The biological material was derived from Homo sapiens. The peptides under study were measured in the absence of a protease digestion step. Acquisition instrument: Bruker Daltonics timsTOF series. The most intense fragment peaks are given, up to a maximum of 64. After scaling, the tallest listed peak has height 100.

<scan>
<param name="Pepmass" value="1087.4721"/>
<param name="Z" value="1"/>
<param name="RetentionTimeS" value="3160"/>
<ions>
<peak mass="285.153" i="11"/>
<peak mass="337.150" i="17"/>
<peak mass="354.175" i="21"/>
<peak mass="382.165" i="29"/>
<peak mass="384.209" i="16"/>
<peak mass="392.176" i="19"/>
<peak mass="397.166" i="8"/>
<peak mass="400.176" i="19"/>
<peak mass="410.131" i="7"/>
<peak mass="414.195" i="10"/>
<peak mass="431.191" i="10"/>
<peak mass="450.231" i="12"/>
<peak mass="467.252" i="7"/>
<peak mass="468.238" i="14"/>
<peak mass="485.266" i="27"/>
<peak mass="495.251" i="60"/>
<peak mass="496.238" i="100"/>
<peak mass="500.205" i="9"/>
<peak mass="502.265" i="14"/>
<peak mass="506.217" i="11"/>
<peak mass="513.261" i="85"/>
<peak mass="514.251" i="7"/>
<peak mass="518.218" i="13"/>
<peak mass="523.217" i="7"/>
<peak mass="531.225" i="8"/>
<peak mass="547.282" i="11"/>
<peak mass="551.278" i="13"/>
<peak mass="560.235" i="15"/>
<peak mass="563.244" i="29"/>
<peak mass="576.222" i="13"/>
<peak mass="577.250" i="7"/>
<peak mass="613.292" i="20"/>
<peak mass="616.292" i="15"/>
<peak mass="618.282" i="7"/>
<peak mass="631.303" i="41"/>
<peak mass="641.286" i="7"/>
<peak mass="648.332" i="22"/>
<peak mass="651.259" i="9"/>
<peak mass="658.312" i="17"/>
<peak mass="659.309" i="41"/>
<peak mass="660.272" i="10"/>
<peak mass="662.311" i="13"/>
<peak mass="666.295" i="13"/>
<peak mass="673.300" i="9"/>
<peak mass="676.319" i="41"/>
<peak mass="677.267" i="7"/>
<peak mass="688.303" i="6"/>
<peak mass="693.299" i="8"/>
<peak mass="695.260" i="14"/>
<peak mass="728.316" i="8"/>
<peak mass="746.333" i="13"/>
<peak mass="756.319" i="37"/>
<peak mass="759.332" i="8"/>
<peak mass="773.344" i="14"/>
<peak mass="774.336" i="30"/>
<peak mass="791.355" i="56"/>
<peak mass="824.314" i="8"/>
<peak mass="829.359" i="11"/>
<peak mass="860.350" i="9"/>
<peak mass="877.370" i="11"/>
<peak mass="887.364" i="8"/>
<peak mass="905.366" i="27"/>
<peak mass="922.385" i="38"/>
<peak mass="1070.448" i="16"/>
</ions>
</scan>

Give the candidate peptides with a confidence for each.
EVGNLYDMF
Assignment confidence: 99%

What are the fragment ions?
int GNL (285.153), b4-H2O (382.165), int LYD (392.176), b4 (400.176), int YDM (410.131), a5 (485.266), b5-H2O (495.251), b5-NH3 (496.238), int NLYD (506.217), b5 (513.261), int LYDM (523.217), a6 (648.332), b6-H2O (658.312), b6-NH3 (659.309), b6 (676.319), y5 (688.303), b7-H2O (773.344), b7-NH3 (774.336), b7 (791.355), b8-NH3 (905.366), b8 (922.385), precursor-NH3 (1070.448)

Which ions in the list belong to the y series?
y5.

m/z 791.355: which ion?
Identity of m/z 791.355: b7 - the first 7 residues (EVGNLYD), charge 1+.